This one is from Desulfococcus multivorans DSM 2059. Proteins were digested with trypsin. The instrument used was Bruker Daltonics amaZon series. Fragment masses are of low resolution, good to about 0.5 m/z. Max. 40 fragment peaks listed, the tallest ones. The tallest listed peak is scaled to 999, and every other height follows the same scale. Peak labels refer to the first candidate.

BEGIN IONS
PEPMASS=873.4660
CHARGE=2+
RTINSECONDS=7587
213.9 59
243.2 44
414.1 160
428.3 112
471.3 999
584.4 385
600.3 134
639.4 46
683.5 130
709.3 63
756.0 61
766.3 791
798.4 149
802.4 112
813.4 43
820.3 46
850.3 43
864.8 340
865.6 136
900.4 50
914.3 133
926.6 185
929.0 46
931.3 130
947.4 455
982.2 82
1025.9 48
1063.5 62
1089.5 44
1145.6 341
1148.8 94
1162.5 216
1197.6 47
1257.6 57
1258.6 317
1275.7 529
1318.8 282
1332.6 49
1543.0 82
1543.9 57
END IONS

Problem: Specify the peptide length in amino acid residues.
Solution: Number of residues: 17.

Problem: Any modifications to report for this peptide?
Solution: No modifications to list.

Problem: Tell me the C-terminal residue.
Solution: It is lysine (K).

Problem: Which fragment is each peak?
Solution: y4 414.1 | b4 428.3 | y5 471.3 | y6 584.4 | b6 600.3 | b7-H2O 639.4 | y7 683.5 | y14++ 709.3 | y15++ 766.3 | y8 798.4 | b8-H2O 802.4 | b8 820.3 | precursor-H2O++ 864.8 | y9 926.6 | b9-NH3 931.3 | b10 1063.5 | y10 1089.5 | b11-NH3 1145.6 | b11 1162.5 | b12-H2O 1257.6 | b12-NH3 1258.6 | b12 1275.7 | y13 1318.8 | b13 1332.6

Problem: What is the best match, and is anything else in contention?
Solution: TLNVGDGYQDVIGPLGK [99%]

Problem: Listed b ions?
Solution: b4, b6, b8, b10, b11, b12 and b13.